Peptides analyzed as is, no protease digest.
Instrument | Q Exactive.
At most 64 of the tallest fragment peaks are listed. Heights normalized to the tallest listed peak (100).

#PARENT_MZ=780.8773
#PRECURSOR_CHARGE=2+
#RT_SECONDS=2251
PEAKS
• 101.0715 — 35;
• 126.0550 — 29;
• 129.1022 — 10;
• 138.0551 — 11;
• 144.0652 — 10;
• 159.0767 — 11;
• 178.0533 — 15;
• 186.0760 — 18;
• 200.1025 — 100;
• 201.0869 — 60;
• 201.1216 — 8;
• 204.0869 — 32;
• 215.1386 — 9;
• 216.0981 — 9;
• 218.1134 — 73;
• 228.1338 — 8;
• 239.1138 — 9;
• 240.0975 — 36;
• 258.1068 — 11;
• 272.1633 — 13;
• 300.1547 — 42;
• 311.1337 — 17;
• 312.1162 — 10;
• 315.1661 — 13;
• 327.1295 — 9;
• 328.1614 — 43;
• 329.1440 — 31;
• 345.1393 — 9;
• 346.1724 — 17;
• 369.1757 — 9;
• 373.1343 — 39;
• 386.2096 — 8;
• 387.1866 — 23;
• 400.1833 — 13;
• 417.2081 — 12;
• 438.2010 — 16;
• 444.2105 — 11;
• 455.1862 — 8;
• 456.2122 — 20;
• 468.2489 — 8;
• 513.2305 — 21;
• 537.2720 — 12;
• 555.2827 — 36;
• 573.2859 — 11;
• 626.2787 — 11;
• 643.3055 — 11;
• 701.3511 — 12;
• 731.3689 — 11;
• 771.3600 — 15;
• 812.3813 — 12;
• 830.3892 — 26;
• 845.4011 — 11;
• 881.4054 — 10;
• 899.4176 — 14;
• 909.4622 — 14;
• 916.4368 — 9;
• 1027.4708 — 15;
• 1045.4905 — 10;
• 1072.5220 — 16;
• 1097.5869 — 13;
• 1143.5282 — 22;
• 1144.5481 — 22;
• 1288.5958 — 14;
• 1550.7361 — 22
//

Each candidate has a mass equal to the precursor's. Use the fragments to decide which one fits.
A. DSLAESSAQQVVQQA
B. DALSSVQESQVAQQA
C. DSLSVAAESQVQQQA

The answer is B, DALSSVQESQVAQQA. Matching b and y ions: 3 for A, 11 for B and 4 for C.

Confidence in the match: confident, 99%
Interpreted peaks:
ion	m/z
y2-H2O	200.10
y2	218.11
y2-NH3	201.09
y3-H2O	328.16
b3	300.15
b6-H2O	555.28
int QE-H2O	240.10
Q immonium	101.07
y3-NH3	329.14
b8	830.39
b4	387.19
b11	1144.55
b5-H2O	456.21
y3	346.17
b10-H2O	1027.47
b9-H2O	899.42
y4-NH3	400.18
a3	272.16
int SVQ	315.17
b8-H2O	812.38
b7	701.35
y4	417.21
y7	731.37
a2	159.08
int SVQE	444.21
int QE	258.11
b6	573.29
b10	1045.49
b4-H2O	369.18
int QES	345.14
int QES-H2O	327.13
int SQ	216.10
int LS	201.12
int VQ	228.13